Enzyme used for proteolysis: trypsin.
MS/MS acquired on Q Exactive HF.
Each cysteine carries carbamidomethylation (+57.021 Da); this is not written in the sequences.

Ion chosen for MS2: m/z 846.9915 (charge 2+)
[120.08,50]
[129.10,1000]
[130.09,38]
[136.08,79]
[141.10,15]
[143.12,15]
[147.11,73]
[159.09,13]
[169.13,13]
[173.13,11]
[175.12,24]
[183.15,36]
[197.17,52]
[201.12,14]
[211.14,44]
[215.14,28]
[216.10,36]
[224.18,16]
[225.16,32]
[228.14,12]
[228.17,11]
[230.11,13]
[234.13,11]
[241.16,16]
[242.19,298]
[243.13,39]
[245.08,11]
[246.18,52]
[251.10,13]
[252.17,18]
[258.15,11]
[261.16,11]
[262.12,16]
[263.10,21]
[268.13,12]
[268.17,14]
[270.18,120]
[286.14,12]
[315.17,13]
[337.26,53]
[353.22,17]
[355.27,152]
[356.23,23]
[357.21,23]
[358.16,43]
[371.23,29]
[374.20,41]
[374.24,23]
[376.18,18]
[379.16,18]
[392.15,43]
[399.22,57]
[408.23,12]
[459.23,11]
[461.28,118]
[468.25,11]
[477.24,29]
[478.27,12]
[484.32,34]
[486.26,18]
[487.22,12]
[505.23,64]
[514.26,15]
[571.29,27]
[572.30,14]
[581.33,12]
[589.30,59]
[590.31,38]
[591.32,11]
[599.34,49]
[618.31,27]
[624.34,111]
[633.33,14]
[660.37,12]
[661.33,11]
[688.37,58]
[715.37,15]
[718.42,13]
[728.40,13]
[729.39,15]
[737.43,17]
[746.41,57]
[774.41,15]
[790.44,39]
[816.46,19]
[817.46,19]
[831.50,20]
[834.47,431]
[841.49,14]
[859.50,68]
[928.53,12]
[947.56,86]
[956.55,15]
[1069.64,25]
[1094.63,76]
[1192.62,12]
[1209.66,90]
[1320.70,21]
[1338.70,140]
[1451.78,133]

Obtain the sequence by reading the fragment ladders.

The precursor is at m/z 846.9915, its charge is 2+, and its neutral mass is 1691.968 Da.

From the C-terminus, the y series, with water plus one proton (19.018) as its origin:
y1 147.11: +128.09 = K
y2 246.18: +99.07 = V
y3 374.24: +128.06 = Q
y4 461.28: +87.04 = S
y5 624.34: +163.06 = Y
y6 737.43: +113.09 = L/I
y7 834.47: +97.04 = P
y8 947.56: +113.09 = L/I
y9 1094.63: +147.07 = F
y10 1209.66: +115.03 = D
y11 1338.70: +129.04 = E
y12 1451.78: +113.08 = L/I
Remainder from the last y ion to MH+: 241.20 = a gap (could be K + L/I, in either order)

Beginning at a proton (1.007), read the b ions from the N-terminus:
b2 242.19: +241.18 = a gap (could be K + L/I, in either order)
b3 355.27: +113.08 = L/I
b4 484.32: +129.05 = E
b5 599.34: +115.02 = D
b6 746.41: +147.07 = F
b7 859.50: +113.09 = L/I
b8 956.55: +97.05 = P
b9 1069.64: +113.09 = L/I

Sequence with mass gaps: (241.18 Da)LEDFLPLYSQVK. Mass does not tell L from I, so L stands for either.

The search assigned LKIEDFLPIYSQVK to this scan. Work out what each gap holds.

241.18 Da is LK, whose residues add up to 241.179.
Peptide mass: 1691.950 Da (calculated).

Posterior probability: 99%
Ions assigned: {"129.10": "y1-18", "834.47": "y7", "242.19": "b2", "355.27": "b3", "1338.70": "y11", "1451.78": "y12", "461.28": "y4", "624.34": "y5", "1209.66": "y10", "947.56": "y8", "136.08": "imm(Y)", "1094.63": "y9", "147.11": "y1", "859.50": "b7", "505.23": "internal IEDF", "589.30": "internal PIYSQ", "688.37": "internal PIYSQV", "746.41": "b6", "337.26": "b3-18", "246.18": "y2", "120.08": "imm(F)", "599.34": "b5", "211.14": "internal LP", "392.15": "internal EDF", "358.16": "internal IED", "243.13": "internal IE", "790.44": "y13^2+", "130.09": "y1-17", "183.15": "internal LP-28", "216.10": "internal SQ", "484.32": "b4", "225.16": "b2-17", "371.23": "internal KIE", "215.14": "internal IE-28", "1069.64": "b9", "374.24": "y3", "357.21": "y3-17", "356.23": "y3-18", "263.10": "internal DF", "1320.70": "y11-18", "831.50": "a7", "816.46": "y7-18", "817.46": "y7-17", "379.16": "internal YSQ", "486.26": "internal KIED", "353.22": "internal KIE-18", "737.43": "y6", "224.18": "b2-18", "956.55": "b8", "729.39": "b6-17", "841.49": "b7-18", "728.40": "b6-18", "251.10": "internal YS", "718.42": "a6", "315.17": "internal SQV", "581.33": "b5-18", "228.14": "internal QV", "1192.62": "y10-17", "660.37": "b11^2+", "228.17": "y2-18", "261.16": "internal FL", "245.08": "internal ED"}